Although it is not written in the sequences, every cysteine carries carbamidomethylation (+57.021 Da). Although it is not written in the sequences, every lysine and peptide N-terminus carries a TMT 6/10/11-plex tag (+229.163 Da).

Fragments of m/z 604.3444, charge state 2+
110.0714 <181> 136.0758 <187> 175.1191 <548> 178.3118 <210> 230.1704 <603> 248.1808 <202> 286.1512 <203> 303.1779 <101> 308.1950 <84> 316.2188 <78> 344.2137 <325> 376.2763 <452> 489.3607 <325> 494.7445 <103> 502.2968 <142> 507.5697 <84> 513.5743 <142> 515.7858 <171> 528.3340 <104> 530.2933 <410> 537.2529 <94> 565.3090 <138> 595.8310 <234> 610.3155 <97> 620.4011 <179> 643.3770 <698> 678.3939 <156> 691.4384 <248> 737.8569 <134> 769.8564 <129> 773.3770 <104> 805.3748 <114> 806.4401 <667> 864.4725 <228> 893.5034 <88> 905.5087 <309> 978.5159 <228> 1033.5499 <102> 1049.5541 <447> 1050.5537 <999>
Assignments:
136.0758 → Imm-Y
175.1191 → y1
230.1704 → tag ion
286.1512 → y2-NH3
303.1779 → y2
316.2188 → a1
344.2137 → b1
502.2968 → a2
530.2933 → b2
565.3090 → y4
595.8310 → prec-NH3++
643.3770 → b3
678.3939 → y5
806.4401 → b4
864.4725 → y6
905.5087 → b5
Candidates, best first:
1. NWIYVQR [99%]
Mods: only the fixed ones | Elemental formula: C54[13C]4H87N14[15N]O13 | Theoretical neutral mass: 1206.6712 Da | Error: +2.5 ppm | Intensity explained: 50% | Backbone bonds with an ion: 6 of 6 | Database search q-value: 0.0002 | Neutral mass: 1206.674 Da | Order taken from the database: none

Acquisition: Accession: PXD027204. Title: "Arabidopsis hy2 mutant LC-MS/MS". Species: Arabidopsis thaliana. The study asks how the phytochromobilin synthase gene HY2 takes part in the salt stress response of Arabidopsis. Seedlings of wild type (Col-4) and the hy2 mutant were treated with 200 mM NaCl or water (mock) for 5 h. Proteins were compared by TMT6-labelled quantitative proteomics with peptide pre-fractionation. Sample conditions: strain: Col-4; material: seedlings; genotype: wild type; medium: half-strength Murashige and Skoog, 1% sucrose, agar; fraction: 5. Digested with trypsin. MS/MS on Orbitrap Fusion Lumos, fragmentation by HCD.